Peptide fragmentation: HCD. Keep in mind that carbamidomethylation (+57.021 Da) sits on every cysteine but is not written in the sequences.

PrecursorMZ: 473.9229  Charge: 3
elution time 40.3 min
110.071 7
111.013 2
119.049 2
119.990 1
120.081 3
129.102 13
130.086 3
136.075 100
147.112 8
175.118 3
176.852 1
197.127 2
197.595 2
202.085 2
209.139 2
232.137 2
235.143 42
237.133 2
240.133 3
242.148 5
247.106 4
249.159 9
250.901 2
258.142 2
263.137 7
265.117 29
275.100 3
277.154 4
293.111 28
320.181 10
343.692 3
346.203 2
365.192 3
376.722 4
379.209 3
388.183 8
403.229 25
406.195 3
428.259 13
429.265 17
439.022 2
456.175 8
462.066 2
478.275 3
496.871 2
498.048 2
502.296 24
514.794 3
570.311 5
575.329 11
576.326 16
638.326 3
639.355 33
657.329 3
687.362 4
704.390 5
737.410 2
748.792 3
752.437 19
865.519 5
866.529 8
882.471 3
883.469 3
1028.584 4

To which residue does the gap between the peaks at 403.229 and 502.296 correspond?
The gap amounts to 99.067; the matching residue is valine (V) at residue mass 99.068.

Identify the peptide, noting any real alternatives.
VYEYLLHVGAQK
Confidence in the match: very high

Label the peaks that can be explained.
110.071 (imm. H), 129.102 (y1-H2O), 130.086 (y1-NH3), 136.075 (imm. Y), 147.112 (y1), 209.139 (internal-HV-CO), 235.143 (a2), 237.133 (internal-HV), 249.159 (internal-YL-CO), 258.142 (y2-NH3), 263.137 (b2), 265.117 (internal-YE-CO), 275.100 (internal-YE-H2O), 277.154 (internal-YL), 293.111 (internal-YE), 320.181 (y6++), 346.203 (y3), 365.192 (internal-HVGA), 376.722 (y7++), 388.183 (internal-EYL-H2O), 403.229 (y4), 406.195 (internal-EYL), 456.175 (internal-YEY), 502.296 (y5), 514.794 (y9++), 570.311 (y10-H2O++), 639.355 (y6), 752.437 (y7), 865.519 (y8), 1028.584 (y9)

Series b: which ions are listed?
b2.